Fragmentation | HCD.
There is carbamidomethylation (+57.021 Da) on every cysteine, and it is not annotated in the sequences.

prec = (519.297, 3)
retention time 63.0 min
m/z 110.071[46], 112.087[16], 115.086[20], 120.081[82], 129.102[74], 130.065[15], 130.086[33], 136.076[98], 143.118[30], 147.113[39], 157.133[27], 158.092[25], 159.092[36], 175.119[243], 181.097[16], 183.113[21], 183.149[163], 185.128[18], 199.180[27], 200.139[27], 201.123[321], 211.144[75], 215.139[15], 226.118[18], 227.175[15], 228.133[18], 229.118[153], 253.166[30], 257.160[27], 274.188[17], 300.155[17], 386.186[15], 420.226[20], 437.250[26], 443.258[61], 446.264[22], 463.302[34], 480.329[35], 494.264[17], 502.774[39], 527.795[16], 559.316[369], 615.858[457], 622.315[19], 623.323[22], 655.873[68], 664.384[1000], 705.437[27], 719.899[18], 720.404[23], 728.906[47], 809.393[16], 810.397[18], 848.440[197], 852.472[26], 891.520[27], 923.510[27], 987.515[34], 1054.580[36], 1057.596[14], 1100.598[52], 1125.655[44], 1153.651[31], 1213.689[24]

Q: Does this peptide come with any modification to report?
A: No, nothing to report.

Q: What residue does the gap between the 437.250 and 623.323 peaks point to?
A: Subtraction gives 186.073, which matches the residue mass of tryptophan (W) (186.079).

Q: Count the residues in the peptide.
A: Its length is 12 residues.

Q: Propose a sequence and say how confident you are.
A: VEPLLRPQWYVR
Estimated probability: 99%

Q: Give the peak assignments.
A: 664.384 (y10 2+); 615.858 (y9 2+); 559.316 (y8 2+); 201.123 (a2); 175.119 (y1); 848.440 (y6); 183.149 (int. PL-CO); 229.118 (b2); 136.076 (Imm-Y); 211.144 (int. PL); 655.873 (y10-NH3 2+); 443.258 (y10 3+); 1100.598 (y8-NH3); 728.906 (y11 2+); 502.774 (y7 2+); 159.092 (Imm-W); 480.329 (int. PLLR); 987.515 (y7-NH3); 705.437 (int. PLLRPQ); 257.160 (y2-NH3); 199.180 (int. LL-CO); 437.250 (y3); 158.092 (y1-NH3); 1213.689 (y9-NH3); 720.404 (y11-H2O 2+ M+1); 623.323 (y4); 420.226 (y3-NH3); 226.118 (int. PQ); 719.899 (y11-H2O 2+); 494.264 (y7-NH3 2+); 274.188 (y2); 112.087 (Imm-R-NH3); 227.175 (int. LL)